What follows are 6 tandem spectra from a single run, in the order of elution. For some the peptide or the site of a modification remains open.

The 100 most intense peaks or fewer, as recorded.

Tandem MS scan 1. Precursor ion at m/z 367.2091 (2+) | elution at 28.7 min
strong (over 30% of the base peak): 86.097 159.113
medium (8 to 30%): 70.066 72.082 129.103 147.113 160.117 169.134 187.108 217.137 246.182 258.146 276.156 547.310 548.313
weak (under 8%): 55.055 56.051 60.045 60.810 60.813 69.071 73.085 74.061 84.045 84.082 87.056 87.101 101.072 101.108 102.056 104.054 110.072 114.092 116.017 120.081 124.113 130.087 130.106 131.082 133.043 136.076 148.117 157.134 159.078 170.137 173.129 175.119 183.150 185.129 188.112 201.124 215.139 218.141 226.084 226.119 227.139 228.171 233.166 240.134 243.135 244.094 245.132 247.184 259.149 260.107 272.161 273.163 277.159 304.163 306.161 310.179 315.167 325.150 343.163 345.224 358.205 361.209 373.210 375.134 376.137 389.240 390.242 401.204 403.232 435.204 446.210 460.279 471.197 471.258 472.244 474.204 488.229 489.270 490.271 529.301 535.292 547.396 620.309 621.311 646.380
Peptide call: SVSALEK
Conf.: 99%
Also possible: nothing close
Modifications: none
Theoretical neutral mass: 732.4018 Da
Explained intensity: 71%
Residues the ladder does not order: none
Ions assigned: 159.113: a2; 86.097: immonium L/I; 547.310: y5; 72.082: immonium V; 147.113: y1; 187.108: b2; 548.313: y5 iso1; 129.103: y1-H2O; 160.117: a2 iso1; 276.156: y2; 258.146: y2-H2O; 60.045: a1; 272.161: SAL internal; 84.082: immonium K-NH3; 389.240: y3; 130.087: y1-NH3; 159.078: SA internal; 243.135: LE internal; 460.279: y4; 84.045: immonium E-H2O; 87.101: immonium L/I iso1; 401.204: SALE internal; 188.112: b2 iso1; 390.242: y3 iso1; 131.082: SA-CO internal; 102.056: immonium E; 277.159: y2 iso1; 529.301: y5-H2O; 101.108: immonium K; 73.085: immonium V iso1; 215.139: LE-CO internal; 130.106: y1-H2O iso1; 358.205: precursor-H2O²⁺; 273.163: SAL internal iso1; 157.134: AL-CO internal; 148.117: y1 iso1; 259.149: y2-H2O iso1; 185.129: AL internal; 646.380: y6

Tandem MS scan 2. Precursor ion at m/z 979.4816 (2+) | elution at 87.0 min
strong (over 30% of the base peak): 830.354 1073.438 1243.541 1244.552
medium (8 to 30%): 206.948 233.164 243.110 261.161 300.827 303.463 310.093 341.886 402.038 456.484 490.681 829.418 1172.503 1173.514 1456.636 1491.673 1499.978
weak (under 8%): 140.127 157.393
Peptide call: LFIQNVAVQDSGTYSC[Carbamidomethyl]R
Conf.: 90%
Also possible: nothing close
Modifications: carbamidomethylation on C16
Theoretical neutral mass: 1956.9364 Da
Explained intensity: 67%
Source protein: Immunoglobulin superfamily member 3 (Igsf3, Q6ZQA6)
Protein positions: 903-919
Protein's organism: Mus musculus
Residues the ladder does not order: L1-F2, I3-V6, Q9-D10, S11-R17
Ions assigned: 1243.541: y11; 1244.552: y11 iso1; 830.354: y7; 1073.438: y9; 1173.514: y10 iso1; 1172.503: y10; 261.161: b2; 243.110: QN internal; 233.164: a2

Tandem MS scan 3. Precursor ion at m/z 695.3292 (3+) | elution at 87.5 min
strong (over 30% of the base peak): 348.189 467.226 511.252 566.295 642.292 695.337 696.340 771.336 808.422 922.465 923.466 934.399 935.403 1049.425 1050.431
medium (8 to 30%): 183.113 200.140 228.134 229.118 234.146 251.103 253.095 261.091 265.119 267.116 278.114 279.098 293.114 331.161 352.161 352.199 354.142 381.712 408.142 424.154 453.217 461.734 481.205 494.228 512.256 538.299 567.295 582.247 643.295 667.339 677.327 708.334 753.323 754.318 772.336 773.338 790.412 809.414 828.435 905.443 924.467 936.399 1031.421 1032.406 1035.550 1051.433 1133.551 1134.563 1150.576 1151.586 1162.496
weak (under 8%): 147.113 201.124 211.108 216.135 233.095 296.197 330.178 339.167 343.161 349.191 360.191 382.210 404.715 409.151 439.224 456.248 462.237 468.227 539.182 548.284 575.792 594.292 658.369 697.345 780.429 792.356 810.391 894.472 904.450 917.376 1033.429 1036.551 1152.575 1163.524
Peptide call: LTHDVELNLDYEMYNSK
Conf.: 99%
Also possible: nothing close
Modifications: none
Theoretical neutral mass: 2082.9568 Da
Explained intensity: 81%
Source protein: Transferrin receptor protein 1 (Tfrc, Q62351)
Protein positions: 604-620
Protein's organism: Mus musculus
Residues the ladder does not order: L1-H3, E6-L7
Ions assigned: 922.465: b8; 642.292: y5; 1049.425: y8; 771.336: y6; 934.399: y7; 511.252: y4; 808.422: b7; 348.189: y3; 566.295: b5; 467.226: b4; 1050.431: y8 iso1; 935.403: y7 iso1; 923.466: b8 iso1; 1150.576: b10; 234.146: y2; 643.295: y5 iso1; 251.103: DY-CO internal; 772.336: y6 iso1; 408.142: DYE internal; 753.323: y6-H2O; 228.134: LN internal; 905.443: b8-NH3; 293.114: YE internal; 253.095: HD internal; 331.161: y3-NH3; 1133.551: b10-NH3; 494.228: y4-NH3; 936.399: y7 iso2; 265.119: YE-CO internal; 677.327: b6-H2O; 1151.586: b10 iso1; 354.142: THD internal; 352.199: b3; 567.295: b5 iso1; 512.256: y4 iso1; 200.140: LN-CO internal; 1032.406: y8-NH3; 481.205: HDVE internal; 461.734: b8²⁺; 1051.433: y8 iso2; 278.114: YN internal; 1035.550: b9; 538.299: a5; 261.091: EM internal; 279.098: DY internal; 924.467: b8 iso2; 1031.421: y8-H2O; 773.338: y6 iso2; 790.412: b7-H2O; 352.161: HDV internal; 424.154: YEM internal; 229.118: VE internal; 1134.563: b10-NH3 iso1; 201.124: VE-CO internal; 539.182: DYEM internal; 211.108: VE-H2O internal; 894.472: a8; 548.284: b5-H2O; 349.191: y3 iso1; 468.227: b4 iso1; 216.135: y2-H2O; 1036.551: b9 iso1; 404.715: b7²⁺; 904.450: b8-H2O; 343.161: NLD internal; 917.376: y7-NH3; 462.237: b8²⁺ iso1; 780.429: a7; 575.792: b10²⁺; 330.178: y3-H2O; 339.167: b6-H2O²⁺; 147.113: y1; 233.095: EM-CO internal; 456.248: VELN internal

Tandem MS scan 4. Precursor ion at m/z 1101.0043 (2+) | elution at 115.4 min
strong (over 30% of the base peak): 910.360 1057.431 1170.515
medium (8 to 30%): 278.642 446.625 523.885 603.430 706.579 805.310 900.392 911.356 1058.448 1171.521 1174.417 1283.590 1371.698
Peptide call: TSGTVEDDLIIFPDDC[Carbamidomethyl]EFK
Conf.: 90%
Also possible: nothing close
Modifications: carbamidomethylation on C16
Theoretical neutral mass: 2199.9882 Da
Explained intensity: 76%
Residues the ladder does not order: T1-D8, P13-K19
Ions assigned: 1057.431: y8; 910.360: y7; 1170.515: y9; 1171.521: y9 iso1; 911.356: y7 iso1; 1283.590: y10; 805.310: b8; 900.392: b9-H2O

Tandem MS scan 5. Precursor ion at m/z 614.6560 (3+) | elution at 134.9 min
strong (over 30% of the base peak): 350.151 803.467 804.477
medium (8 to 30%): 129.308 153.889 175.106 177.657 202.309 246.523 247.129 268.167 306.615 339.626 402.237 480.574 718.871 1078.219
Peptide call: YWLFSNEVPGLFIEK
Conf.: 60%
Also possible: nothing close
Ions assigned: 803.467: y7; 804.477: y7 iso1; 350.151: b2; 268.167: PGL internal; 402.237: y7²⁺

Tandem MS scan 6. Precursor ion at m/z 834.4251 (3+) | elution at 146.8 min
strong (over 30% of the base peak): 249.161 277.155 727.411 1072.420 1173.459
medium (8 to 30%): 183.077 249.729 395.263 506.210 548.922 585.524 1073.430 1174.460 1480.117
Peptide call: IYVPALIFGQLLTSSNYDDDEK
Conf.: 60%
Also possible: nothing close
Ions assigned: 277.155: b2; 1173.459: y10; 1072.420: y9; 249.161: a2; 506.210: y4; 1174.460: y10 iso1; 1073.430: y9 iso1; 395.263: PALI internal

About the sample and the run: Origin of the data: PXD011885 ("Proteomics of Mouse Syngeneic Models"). The sample derives from Mus musculus. Lysis in 100 mM sodium carbonate; 20,000 g pellet as membrane fraction solubilised in RIPA; FASP digestion with trypsin/LysC; nano-LC C18 EASY-Spray column on Q Exactive, label-free (LFQ). Sample conditions: strain: A20; tumor type: B cell lymphoma; extract: membrane-enriched fraction. The protease used was trypsin. How were the spectra acquired? On Q Exactive, using HCD.